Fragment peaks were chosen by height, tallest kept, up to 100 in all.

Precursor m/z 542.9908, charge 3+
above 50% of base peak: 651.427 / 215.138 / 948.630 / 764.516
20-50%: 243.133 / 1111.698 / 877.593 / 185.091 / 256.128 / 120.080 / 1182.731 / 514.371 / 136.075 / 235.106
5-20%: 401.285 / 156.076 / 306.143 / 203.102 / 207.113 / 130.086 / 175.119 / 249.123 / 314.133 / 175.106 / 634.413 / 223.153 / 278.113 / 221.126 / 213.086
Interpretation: IETTAYALLHLLLR
Estimated confidence: almost certain
Molecular formula: C76H127N19O20; Theoretical neutral mass: 1625.9505 Da; Precursor error: +0.1 ppm; Matched intensity: 83%; Bond coverage: 10 of 13; Neutral mass: 1625.951 Da; Stretches of unproven order: I1-E2
Marked peaks: y1 = 175.12; y3 = 401.29; y4 = 514.37; y5 = 651.43; y6 = 764.52; y7 = 877.59; y8 = 948.63; y9 = 1111.70; y10 = 1182.73; b2 = 243.13; a2 = 215.14; internal-TT-28 = 175.11; internal-TT-18 = 185.09; internal-TT = 203.10; internal-AY-28 = 207.11; internal-AY = 235.11; internal-AYA = 306.14; imm Y = 136.08

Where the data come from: Enzyme used for proteolysis: trypsin. Tandem mass spectra were obtained on Q Exactive Plus.